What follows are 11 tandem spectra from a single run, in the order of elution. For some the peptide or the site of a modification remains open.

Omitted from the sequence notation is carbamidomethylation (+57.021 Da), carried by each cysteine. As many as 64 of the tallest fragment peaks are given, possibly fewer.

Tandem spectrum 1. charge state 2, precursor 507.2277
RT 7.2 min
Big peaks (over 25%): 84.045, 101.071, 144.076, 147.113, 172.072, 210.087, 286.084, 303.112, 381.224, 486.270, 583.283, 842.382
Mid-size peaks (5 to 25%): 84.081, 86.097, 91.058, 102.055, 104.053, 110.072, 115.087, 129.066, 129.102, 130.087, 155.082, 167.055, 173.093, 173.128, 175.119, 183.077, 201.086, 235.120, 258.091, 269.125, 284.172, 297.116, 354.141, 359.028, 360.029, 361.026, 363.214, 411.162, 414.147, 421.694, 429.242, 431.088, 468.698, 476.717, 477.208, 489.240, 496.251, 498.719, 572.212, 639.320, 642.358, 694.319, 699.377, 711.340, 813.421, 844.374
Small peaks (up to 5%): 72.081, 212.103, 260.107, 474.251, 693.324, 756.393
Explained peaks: 147.113: y1; 284.172: y2; 381.224: y3; 496.251: y4; 583.283: y5; 711.340: y6; 842.382: y7; 421.694: y7++; 172.072: b1; 303.112: b2; 129.102: y1-H2O; 130.087: y1-NH3; 363.214: y3-H2O; 693.324: y6-H2O; 694.319: y6-NH3; 286.084: b2-NH3; 414.147: b3-NH3; 144.076: a1; 498.719: prec-NH3++; 235.120: internal PH; 260.107: internal MQ; 84.045: Imm-Q-NH3; 84.081: Imm-K-NH3; 101.071: Imm-Q; 104.053: Imm-M; 110.072: Imm-H
Peptide: [+43.0058]-QMQSDPHK
Match confidence: firm, 99%
Calculated monoisotopic mass: 1012.4396 Da
Error: +1.2 ppm
Measured neutral mass: 1012.441 Da

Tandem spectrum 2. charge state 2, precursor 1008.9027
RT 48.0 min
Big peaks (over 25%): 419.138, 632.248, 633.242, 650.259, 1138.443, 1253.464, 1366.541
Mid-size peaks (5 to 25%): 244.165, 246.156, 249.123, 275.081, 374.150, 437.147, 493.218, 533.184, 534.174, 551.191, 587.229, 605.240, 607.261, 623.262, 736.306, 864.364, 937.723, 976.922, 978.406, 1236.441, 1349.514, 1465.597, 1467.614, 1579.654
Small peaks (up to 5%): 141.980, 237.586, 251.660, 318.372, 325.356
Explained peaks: 246.156: y2; 493.218: y4; 607.261: y5; 736.306: y6; 864.364: y7; 978.406: y8; 1138.443: y9; 1253.464: y10; 1366.541: y11; 1465.597: y12; 1579.654: y13; 437.147: b3; 551.191: b4; 650.259: b5; 1236.441: y10-NH3; 1349.514: y11-NH3; 419.138: b3-H2O; 533.184: b4-H2O; 632.248: b5-H2O; 249.123: a2; 275.081: internal CN; 374.150: internal CNV
Peptide: EFCNVIDCNQENSCAR with an M+1 precursor
Match confidence: good, 90%
Calculated monoisotopic mass: 2014.7931 Da
Measured neutral mass: 2015.791 Da (M+1 peak)

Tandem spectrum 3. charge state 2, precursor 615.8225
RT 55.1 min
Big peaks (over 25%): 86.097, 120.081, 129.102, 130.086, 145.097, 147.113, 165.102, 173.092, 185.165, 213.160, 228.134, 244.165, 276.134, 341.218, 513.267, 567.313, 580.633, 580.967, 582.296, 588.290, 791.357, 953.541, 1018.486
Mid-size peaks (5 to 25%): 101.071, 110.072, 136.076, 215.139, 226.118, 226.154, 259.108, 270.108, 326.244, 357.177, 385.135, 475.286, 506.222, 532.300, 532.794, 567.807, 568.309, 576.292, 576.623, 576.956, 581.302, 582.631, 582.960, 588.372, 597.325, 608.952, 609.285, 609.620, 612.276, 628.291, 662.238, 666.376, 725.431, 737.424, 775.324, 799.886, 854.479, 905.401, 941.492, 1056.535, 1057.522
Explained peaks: 147.113: y1; 244.165: y2; 513.267: y5; 628.291: y6; 791.357: y7; 905.401: y8; 1018.486: y9; 213.160: b2; 326.244: b3; 129.102: y1-H2O; 130.086: y1-NH3; 226.154: y2-H2O; 185.165: a2; 270.108: internal DPG; 385.135: internal DPGD; 506.222: internal LNYD; 86.097: Imm-L/I; 136.076: Imm-Y
Peptide: LVLNYDPGDPK
Match confidence: firm, 99%
Calculated monoisotopic mass: 1229.6292 Da
Error: +1.0 ppm
Measured neutral mass: 1229.630 Da

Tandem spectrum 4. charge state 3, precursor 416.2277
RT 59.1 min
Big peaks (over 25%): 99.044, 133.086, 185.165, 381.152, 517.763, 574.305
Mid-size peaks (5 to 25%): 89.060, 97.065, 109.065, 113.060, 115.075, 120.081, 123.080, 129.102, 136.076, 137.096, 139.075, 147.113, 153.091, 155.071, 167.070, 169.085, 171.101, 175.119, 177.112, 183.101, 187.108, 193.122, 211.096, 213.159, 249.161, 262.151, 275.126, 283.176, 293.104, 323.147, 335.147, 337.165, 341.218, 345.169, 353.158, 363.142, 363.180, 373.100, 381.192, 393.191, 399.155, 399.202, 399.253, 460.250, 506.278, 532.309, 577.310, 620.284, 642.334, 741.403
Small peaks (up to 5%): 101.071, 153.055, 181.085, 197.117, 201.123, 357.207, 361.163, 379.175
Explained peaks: 175.119: y1; 262.151: y2; 393.191: y3; 506.278: y4; 577.310: y5; 460.250: y7++; 517.763: y8++; 574.305: y9++; 213.159: b2; 741.403: b6; 185.165: a2
Peptide: VLDRWAIMSR
Match confidence: firm, 99%
Calculated monoisotopic mass: 1245.6652 Da
Error: -3.2 ppm
Measured neutral mass: 1245.661 Da

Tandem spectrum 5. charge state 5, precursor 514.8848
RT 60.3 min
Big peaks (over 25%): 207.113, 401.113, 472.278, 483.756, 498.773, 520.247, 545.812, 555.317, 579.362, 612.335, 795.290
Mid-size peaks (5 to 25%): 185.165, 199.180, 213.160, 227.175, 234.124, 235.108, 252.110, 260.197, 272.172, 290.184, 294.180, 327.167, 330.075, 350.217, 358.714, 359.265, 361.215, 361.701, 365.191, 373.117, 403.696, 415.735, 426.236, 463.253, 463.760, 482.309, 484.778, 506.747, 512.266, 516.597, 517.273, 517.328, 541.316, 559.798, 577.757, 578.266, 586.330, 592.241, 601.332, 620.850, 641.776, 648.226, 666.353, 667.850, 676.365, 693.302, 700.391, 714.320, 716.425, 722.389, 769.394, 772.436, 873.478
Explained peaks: 272.172: y2; 482.309: y4; 579.362: y5; 290.184: y5++; 716.425: y6; 358.714: y6++; 415.735: y7++; 472.278: y8++; 545.812: y9++; 227.175: b2; 700.391: b6; 463.253: b8++; 498.773: b9++; 555.317: b10++; 612.335: b11++; 676.365: b12++; 463.760: y8-NH3++; 601.332: y10-NH3++; 667.850: b12-NH3++; 199.180: a2; 252.110: internal NH; 365.191: internal LNH; 517.273: internal QQFL
Peptide: LLAHQHPQAINQQFLNHPPIPR with an M+1 precursor
Match confidence: good, 90%
Calculated monoisotopic mass: 2568.3826 Da
Measured neutral mass: 2569.388 Da (M+1 peak)

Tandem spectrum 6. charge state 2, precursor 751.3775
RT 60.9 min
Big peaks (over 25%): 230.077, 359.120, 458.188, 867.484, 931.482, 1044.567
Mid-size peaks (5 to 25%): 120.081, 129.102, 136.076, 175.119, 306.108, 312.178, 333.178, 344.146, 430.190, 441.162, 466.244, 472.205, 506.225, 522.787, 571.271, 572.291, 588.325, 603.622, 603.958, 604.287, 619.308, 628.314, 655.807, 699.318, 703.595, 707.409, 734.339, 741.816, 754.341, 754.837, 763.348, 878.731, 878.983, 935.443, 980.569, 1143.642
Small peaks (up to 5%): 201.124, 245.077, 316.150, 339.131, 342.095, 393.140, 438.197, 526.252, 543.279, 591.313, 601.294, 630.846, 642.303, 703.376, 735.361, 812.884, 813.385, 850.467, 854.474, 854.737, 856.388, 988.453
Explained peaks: 175.119: y1; 312.178: y2; 588.325: y4; 735.361: y5; 931.482: y7; 466.244: y7++; 1044.567: y8; 522.787: y8++; 1143.642: y9; 230.077: b2; 359.120: b3; 458.188: b4; 571.271: b5; 867.484: y7-CH4SO; 980.569: y8-CH4SO; 342.095: b3-NH3; 441.162: b4-NH3; 655.807: b11-NH3++; 430.190: a4; 543.279: a5; 245.077: internal DE; 344.146: internal DEV; 136.076: Imm-Y
Peptide: NDEVLPVM[+15.9949]YIHR
Match confidence: firm, 99%
Calculated monoisotopic mass: 1500.7395 Da
Error: +0.6 ppm
Measured neutral mass: 1500.740 Da

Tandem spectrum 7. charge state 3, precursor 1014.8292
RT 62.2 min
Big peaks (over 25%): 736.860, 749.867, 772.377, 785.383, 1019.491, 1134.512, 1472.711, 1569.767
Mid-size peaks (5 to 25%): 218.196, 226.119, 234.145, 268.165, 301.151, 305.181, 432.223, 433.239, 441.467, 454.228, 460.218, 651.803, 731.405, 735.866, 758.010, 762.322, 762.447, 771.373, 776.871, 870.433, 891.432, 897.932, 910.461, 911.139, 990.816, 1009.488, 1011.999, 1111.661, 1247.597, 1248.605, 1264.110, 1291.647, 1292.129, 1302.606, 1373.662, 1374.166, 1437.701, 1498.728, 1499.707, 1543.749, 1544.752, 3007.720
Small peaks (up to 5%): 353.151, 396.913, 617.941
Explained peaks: 234.145: y2; 305.181: y3; 433.239: y4; 731.405: y8; 891.432: y9; 1019.491: y11; 1134.512: y12; 1247.597: y13; 1472.711: y16; 736.860: y16++; 1543.749: y17; 772.377: y17++; 870.433: y19++; 1291.647: y26++; 990.816: y29+++; 460.218: b4; 1302.606: b11; 651.803: b11++; 1498.728: b13; 749.867: b13++; 1569.767: b14; 785.383: b14++; 897.932: b17++; 1011.999: b19++; 776.871: b14-NH3++; 432.223: a4; 226.119: internal PQ; 268.165: internal PVA; 454.228: internal PGALD; 1248.605: y13 iso1; 1544.752: y17 iso1
Peptide: APQYGNCLNRQPVAPGALDGACGAGIQASK with an M+1 precursor
Match confidence: good, 90%
Calculated monoisotopic mass: 3040.4607 Da
Measured neutral mass: 3041.466 Da (M+1 peak)

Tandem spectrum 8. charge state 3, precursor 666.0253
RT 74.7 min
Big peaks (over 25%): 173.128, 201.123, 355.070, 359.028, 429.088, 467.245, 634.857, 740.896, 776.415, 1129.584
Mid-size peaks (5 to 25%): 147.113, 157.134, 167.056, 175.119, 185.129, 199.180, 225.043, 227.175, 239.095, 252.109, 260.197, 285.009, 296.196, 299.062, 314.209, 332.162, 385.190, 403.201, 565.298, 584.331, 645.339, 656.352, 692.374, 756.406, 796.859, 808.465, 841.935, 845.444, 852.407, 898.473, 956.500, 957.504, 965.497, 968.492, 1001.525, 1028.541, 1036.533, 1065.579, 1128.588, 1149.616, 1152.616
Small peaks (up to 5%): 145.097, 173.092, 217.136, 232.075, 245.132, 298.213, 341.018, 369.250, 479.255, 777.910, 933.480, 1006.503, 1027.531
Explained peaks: 175.119: y1; 584.331: y12++; 634.857: y13++; 692.374: y14++; 740.896: y15++; 776.415: y16++; 841.935: y17++; 898.473: y18++; 201.123: b2; 314.209: b3; 933.480: y19-NH3++; 296.196: b3-H2O; 173.128: a2; 332.162: internal SLM; 403.201: internal SLMA
Peptide: LSLMAPDTPAGTPLSGVGRR
Match confidence: good, 90%
Calculated monoisotopic mass: 1995.0571 Da
Error: -1.5 ppm
Measured neutral mass: 1995.054 Da

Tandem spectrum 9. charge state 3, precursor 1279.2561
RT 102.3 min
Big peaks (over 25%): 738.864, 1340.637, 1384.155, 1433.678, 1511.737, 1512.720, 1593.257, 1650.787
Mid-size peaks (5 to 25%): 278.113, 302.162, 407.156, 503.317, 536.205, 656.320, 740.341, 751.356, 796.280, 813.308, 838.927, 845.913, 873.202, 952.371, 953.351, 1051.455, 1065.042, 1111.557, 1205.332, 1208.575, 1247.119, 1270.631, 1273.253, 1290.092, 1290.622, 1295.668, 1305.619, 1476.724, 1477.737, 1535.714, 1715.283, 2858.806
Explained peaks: 1476.724: y12; 738.864: y12++; 838.927: y14++; 1208.575: y21++; 1290.092: y22++; 1340.637: y23++; 1384.155: y24++; 1433.678: y25++; 1511.737: y27++; 1593.257: y28++; 278.113: b2; 407.156: b3; 536.205: b4; 813.308: b6; 796.280: b6-NH3; 952.371: b8-NH3; 1051.455: b9-NH3; 1273.253: prec-NH3+++; 1477.737: y12 iso1
Peptide: YNEENYGVVSTYDSSLSSYTVPLERDNSEEFLK with an M+1 precursor
Match confidence: fair, 70%
Lower-ranked matches: YNEEN[+0.9840]YGVVSTYDSSLSSYTVPLERDNSEEFLK [speculative, 15%]
The extra dalton could be deamidation or an isotope peak.
Measured neutral mass: 3834.746 Da (M+1 peak)

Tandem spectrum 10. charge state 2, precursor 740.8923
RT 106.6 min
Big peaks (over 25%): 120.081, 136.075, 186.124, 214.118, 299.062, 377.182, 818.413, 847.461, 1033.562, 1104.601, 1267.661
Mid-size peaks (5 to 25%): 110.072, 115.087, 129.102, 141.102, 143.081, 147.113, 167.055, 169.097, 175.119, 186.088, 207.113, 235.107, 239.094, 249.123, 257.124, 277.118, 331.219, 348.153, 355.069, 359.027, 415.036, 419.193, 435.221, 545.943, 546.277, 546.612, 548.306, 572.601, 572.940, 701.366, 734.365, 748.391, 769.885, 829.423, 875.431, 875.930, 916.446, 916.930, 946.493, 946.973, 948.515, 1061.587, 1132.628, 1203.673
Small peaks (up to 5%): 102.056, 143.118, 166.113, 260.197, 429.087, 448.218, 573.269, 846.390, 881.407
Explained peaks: 147.113: y1; 260.197: y2; 748.391: y6; 847.461: y7; 1033.562: y9; 1104.601: y10; 1267.661: y11; 214.118: b2; 377.182: b3; 448.218: b4; 129.102: y1-H2O; 186.124: a2; 102.056: Imm-E; 136.075: Imm-Y
Peptide: NVYASVVEDMILK
Match confidence: firm, 99%
Calculated monoisotopic mass: 1479.7643 Da
Error: +3.9 ppm
Measured neutral mass: 1479.770 Da

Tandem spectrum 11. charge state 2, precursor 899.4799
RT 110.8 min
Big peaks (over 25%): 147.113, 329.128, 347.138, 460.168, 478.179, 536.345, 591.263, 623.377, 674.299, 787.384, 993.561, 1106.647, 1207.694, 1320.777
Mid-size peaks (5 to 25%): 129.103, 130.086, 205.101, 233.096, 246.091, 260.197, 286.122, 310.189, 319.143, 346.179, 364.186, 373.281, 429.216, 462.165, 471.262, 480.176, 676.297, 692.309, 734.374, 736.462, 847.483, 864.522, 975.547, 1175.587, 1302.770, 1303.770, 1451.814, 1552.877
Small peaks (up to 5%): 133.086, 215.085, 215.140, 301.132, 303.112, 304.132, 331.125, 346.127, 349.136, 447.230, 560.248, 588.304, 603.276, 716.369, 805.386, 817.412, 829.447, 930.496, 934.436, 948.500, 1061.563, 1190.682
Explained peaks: 147.113: y1; 260.197: y2; 373.281: y3; 536.345: y4; 623.377: y5; 736.462: y6; 864.522: y7; 993.561: y8; 1106.647: y9; 1207.694: y10; 1320.777: y11; 1451.814: y12; 1552.877: y13; 246.091: b2; 347.138: b3; 478.179: b4; 591.263: b5; 692.309: b6; 934.436: b8; 1175.587: b10; 129.103: y1-H2O; 130.086: y1-NH3; 975.547: y8-H2O; 1302.770: y11-H2O; 329.128: b3-H2O; 460.168: b4-H2O; 674.299: b6-H2O; 787.384: b7-H2O; 319.143: a3; 205.101: internal MT-CO; 215.085: internal MT-H2O; 215.140: internal LT; 233.096: internal MT; 346.179: internal TML; 364.186: internal LSY; 447.230: internal TMLT; 1303.770: y11-H2O iso1
Peptide: [+43.0058]-AMTMLTIEQLSYLLK
Match confidence: firm, 99%
Calculated monoisotopic mass: 1796.9416 Da
Error: +2.0 ppm
Measured neutral mass: 1796.945 Da

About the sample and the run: Organism of origin: Homo sapiens. Sample details: strain: U2OS; treatment: hydroxyurea; time: 2 h; extract: His10-SUMO-2 conjugate purification (denaturing). The protease here was trypsin. Precursor fragmentation: HCD.